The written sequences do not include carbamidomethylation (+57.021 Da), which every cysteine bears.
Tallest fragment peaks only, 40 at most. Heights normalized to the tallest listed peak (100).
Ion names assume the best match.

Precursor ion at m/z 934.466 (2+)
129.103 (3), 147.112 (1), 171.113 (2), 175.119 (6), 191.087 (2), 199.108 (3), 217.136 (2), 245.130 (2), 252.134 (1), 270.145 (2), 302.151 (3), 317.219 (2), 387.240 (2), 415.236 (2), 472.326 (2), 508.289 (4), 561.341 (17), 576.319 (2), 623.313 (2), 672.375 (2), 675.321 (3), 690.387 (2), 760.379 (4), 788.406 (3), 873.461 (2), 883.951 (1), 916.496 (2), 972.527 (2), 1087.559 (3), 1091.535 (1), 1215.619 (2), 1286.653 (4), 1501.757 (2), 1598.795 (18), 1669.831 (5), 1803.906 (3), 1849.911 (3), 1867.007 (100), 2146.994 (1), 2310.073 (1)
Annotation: 175.119 [y1 +R] | 508.289 [y4 +IGY] | 623.313 [y5 +D] | 760.379 [y6 +H] | 873.461 [y7 +I] | 972.527 [y8 +V] | 1087.559 [y9 +D] | 1215.619 [y10 +Q] | 1286.653 [y11 +A] | 1501.757 [y14 +SGA] | 1598.795 [y15 +P] | 1669.831 [y16 +A] | 883.951 [y17^2+ +P] | 199.108 [b2 +TP] | 270.145 [b3 +A] | 252.134 [b3-18] | 1091.535 [b12-17] | 171.113 [a2]
Peptide: TPAPSGAAQDVIHDIGYR
How sure: very high, 99%
Elemental formula: C81H126N24O27
Theoretical neutral mass: 1866.9224 Da
Bonds covered: 13 of 17
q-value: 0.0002
Protein match: ABC-2 family transporter protein (SRIMR7_19240, A0ABY3Z1U0)
Taxon: Streptomyces rimosus
Neutral mass: 1866.917 Da
Order taken from the database: S5-A7, I15-Y17

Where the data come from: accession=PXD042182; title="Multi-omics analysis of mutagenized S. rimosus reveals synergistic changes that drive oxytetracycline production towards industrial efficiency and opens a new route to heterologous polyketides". The material is from Streptomyces rimosus subsp. rimosus. Experimental condition: material: cells. Protein digestion was performed with trypsin. MS/MS acquired on Q Exactive HF. Peaks come from MaxQuant's processed lists, in which most multiply charged fragments are given as 1+.